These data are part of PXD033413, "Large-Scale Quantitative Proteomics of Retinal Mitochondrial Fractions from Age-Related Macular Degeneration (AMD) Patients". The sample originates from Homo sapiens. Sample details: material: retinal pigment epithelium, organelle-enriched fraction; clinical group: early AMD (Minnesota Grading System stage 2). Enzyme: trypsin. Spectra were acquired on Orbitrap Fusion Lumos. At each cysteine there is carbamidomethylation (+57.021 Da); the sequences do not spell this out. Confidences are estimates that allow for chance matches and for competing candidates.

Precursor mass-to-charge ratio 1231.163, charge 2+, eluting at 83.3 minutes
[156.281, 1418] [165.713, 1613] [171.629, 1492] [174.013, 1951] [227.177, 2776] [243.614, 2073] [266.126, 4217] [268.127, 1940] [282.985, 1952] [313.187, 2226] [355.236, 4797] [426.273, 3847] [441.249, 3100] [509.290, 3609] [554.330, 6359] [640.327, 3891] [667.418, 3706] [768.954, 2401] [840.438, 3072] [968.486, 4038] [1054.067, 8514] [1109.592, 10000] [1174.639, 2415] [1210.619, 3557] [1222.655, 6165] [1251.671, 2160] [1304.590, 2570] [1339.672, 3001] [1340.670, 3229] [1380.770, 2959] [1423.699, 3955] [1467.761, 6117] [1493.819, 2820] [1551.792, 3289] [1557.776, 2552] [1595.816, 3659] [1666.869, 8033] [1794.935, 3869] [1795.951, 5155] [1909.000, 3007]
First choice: LLQAQLQAQKEELQSLMHQPK
Match probability: 0.99
Also possible: -
Elemental formula: C107H181N31O33S
Calculated monoisotopic mass: 2460.3159 Da
Matched intensity: 78%
Bonds covered: 17 of 20
Source protein: Pre-B-cell leukemia transcription factor-interacting protein 1 (PBXIP1, Q96AQ6)
Species: Homo sapiens
Assignments: 227.177 [b2], 266.126 [internal HQ], 313.187 [internal LQA], 355.236 [b3], 426.273 [b4], 441.249 [internal LQAQ], 509.290 [y4], 554.330 [b5], 640.327 [y5], 667.418 [b6], 840.438 [y7], 968.486 [y8], 1054.067 [y18(2+)], 1109.592 [b19(2+)], 1174.639 [y20(2+)], 1210.619 [y10], 1222.655 [p-17(2+)], 1339.672 [y11], 1340.670 [y11 13C], 1380.770 [b12], 1467.761 [y12], 1493.819 [b13], 1595.816 [y13], 1666.869 [y14], 1794.935 [y15], 1795.951 [y15 13C]